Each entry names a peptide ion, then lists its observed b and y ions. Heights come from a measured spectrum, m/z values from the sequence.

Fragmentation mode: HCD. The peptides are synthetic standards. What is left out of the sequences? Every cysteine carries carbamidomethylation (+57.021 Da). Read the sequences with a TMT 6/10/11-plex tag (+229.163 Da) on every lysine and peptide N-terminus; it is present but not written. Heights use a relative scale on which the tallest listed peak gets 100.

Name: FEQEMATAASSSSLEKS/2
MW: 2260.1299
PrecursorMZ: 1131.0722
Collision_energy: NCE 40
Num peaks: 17
377.239 57 b1
463.308 58 y2
506.281 86 b2
592.350 34 y3
634.340 62 b3
705.434 18 y4
763.382 100 b4
792.466 14 y5
879.498 12 y6
894.423 58 b5
965.460 42 b6
1053.562 11 y8
1066.508 26 b7
1124.600 14 y9
1137.545 10 b8
1195.637 6 y10
1208.582 12 b9

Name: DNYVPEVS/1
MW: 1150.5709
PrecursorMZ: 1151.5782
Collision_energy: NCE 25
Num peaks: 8
345.197 3 b1
431.214 2 y4
459.240 3 b2
622.303 26 b3
721.372 100 b4
818.425 2 b5
947.467 10 b6
1046.536 16 b7

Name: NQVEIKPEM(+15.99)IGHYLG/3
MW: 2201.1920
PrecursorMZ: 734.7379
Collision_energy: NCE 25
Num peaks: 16
189.123 3 y2
344.213 3 b1
352.187 11 y3
489.246 11 y4
546.267 14 y5
585.866 100 b6(2+)
659.351 6 y6
695.374 6 y10(2+)
698.914 20 b8(2+)
700.383 49 b4
751.916 6 y11(2+)
772.431 20 b9(2+)
828.973 31 b10(2+)
857.484 54 b11(2+)
926.014 37 b12(2+)
1032.482 11 y9

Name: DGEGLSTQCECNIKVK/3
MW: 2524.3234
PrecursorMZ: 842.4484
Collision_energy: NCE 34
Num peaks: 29
345.197 69 b1
376.276 100 y1
402.219 18 b2
416.805 15 y3(2+)
473.347 15 y4(2+)
475.344 57 y2
530.368 8 y5(2+)
531.261 53 b3
588.283 56 b4
610.383 21 y6(2+)
674.905 6 y7(2+)
701.367 53 b5
754.920 17 y8(2+)
788.399 36 b6
818.949 9 y9(2+)
832.602 36 y3
869.473 11 y10(2+)
889.446 16 b7
912.989 9 y11(2+)
945.686 10 y4
998.042 11 y13(2+)
1017.505 25 b8
1026.000 15 b14(2+)
1059.729 7 y5
1075.535 10 b15(2+)
1091.074 9 y15(2+)
1219.760 9 y6
1306.578 7 b10
1580.652 5 b12

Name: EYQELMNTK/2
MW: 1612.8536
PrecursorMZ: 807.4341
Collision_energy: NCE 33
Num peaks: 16
359.213 90 b1
376.276 48 y1
477.323 39 y2
522.276 40 b2
591.366 62 y3
650.335 45 b3
722.407 62 y4
779.377 100 b4
835.491 59 y5
892.461 75 b5
964.534 40 y6
1023.502 47 b6
1092.592 28 y7
1137.545 34 b7
1238.592 18 b8
1255.655 51 y8

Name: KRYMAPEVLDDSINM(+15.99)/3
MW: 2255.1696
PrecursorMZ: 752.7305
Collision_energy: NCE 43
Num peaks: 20
166.053 39 y1
280.096 24 y2
294.218 2 b1(2+)
372.268 5 b2(2+)
453.800 2 b3(2+)
519.320 7 b4(2+)
554.839 11 b5(2+)
587.428 5 b1
603.365 6 b6(2+)
667.886 100 b7(2+)
717.421 21 b8(2+)
743.529 1 b2
773.963 6 b9(2+)
831.476 19 b10(2+)
888.990 31 b11(2+)
932.506 3 b12(2+)
1037.633 1 b4
1108.670 3 b5
1334.766 4 b7
1433.834 1 b8

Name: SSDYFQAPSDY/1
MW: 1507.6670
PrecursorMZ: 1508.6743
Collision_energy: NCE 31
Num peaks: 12
317.202 4 b1
404.234 3 b2
481.193 8 y4
519.261 48 b3
552.230 2 y5
682.325 31 b4
829.393 38 b5
957.452 100 b6
1028.489 59 b7
1125.541 1 b8
1212.573 2 b9
1327.600 11 b10

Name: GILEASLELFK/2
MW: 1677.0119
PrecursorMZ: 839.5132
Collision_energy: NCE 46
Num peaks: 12
287.192 100 b1
376.276 53 y1
400.276 93 b2
513.360 50 b3
523.344 27 y2
636.428 16 y3
642.402 78 b4
713.440 32 b5
800.472 41 b6
878.555 7 y5
913.556 8 b7
1042.598 20 b8

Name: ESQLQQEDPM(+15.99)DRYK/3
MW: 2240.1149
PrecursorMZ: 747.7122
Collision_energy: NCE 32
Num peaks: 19
348.224 24 y3(2+)
359.213 7 b1
376.276 3 y1
405.737 2 y4(2+)
446.245 3 b2
527.781 100 y6(2+)
539.339 4 y2
574.303 9 b3
585.295 5 y7(2+)
687.387 9 b4
695.440 1 y3
815.446 8 b5
834.417 2 y11(2+)
941.962 2 y13(2+)
943.505 3 b6
1054.555 1 y6
1072.547 5 b7
1187.574 57 b8
1546.689 1 b11

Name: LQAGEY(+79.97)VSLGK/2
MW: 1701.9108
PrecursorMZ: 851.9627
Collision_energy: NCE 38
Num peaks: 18
343.254 87 b1
376.276 59 y1
433.297 72 y2
471.313 100 b2
542.350 43 b3
546.381 29 y3
599.371 17 b4
633.413 63 y4
728.414 40 b5
732.482 22 y5
971.444 21 b6
975.511 11 y6
1070.512 12 b7
1157.544 6 b8
1161.575 21 y8
1232.613 15 y9
1270.628 7 b9
1327.650 6 b10

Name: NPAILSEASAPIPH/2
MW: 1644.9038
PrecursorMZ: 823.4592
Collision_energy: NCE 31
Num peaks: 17
156.077 19 y1
253.130 100 y2
344.213 16 b1
441.266 1 b2
463.266 7 y4
512.303 7 b3
534.303 2 y5
625.387 14 b4
738.471 10 b5
825.503 4 b6
954.546 5 b7
1025.583 5 b8
1112.615 6 b9
1183.652 8 b10
1280.705 1 b11
1302.705 1 y13
1393.789 5 b12